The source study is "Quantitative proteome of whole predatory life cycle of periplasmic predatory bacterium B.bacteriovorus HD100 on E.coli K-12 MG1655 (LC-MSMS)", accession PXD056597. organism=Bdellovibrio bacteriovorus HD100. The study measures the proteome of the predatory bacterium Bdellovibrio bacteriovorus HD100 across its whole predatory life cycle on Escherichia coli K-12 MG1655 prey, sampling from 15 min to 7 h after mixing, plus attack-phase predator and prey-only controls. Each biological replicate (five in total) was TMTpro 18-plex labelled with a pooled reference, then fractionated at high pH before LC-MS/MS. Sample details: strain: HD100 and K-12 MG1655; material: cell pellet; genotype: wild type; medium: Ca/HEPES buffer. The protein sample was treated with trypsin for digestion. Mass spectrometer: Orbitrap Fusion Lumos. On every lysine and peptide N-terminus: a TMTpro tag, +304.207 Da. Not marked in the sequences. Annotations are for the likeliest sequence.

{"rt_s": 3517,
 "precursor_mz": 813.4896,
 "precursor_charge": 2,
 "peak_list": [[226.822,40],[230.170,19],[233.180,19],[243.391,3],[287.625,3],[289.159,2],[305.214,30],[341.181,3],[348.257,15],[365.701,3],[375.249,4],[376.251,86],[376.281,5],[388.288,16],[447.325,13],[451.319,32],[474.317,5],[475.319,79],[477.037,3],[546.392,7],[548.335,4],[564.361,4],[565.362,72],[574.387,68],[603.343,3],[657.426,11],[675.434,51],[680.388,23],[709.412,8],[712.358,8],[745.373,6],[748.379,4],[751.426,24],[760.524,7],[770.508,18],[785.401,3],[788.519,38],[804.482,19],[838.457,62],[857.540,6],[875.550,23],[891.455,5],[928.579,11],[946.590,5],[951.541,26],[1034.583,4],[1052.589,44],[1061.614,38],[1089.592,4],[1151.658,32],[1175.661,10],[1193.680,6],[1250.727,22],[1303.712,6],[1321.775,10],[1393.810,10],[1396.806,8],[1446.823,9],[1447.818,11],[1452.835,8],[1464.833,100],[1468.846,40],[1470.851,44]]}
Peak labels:
305.214	cleaved tag
348.257	a1
376.251	b1
447.325	a2
451.319	y1
475.319	b2
546.392	a3
548.335	y2-NH3
565.362	y2
574.387	b3
657.426	b4-H2O
675.434	b4
680.388	y3
751.426	y4
760.524	a5
770.508	b5-H2O
788.519	b5
804.482	parent-H2O²⁺
838.457	y5
857.540	b6-H2O
875.550	b6
928.579	b7-H2O
946.590	b7
951.541	y6
1034.583	y7-H2O
1052.589	y7
1061.614	b8
1151.658	y8
1175.661	b9
1250.727	y9
Peptide: AVVTLSADNK
Reliability: 99%
Mods: only the fixed ones
Theoretical neutral mass: 1624.9645 Da
Matched intensity: 68%
Bond coverage: 9 of 9
Source protein: Thiol peroxidase (tpx, Q6MQY7)
Taxon: Bdellovibrio bacteriovorus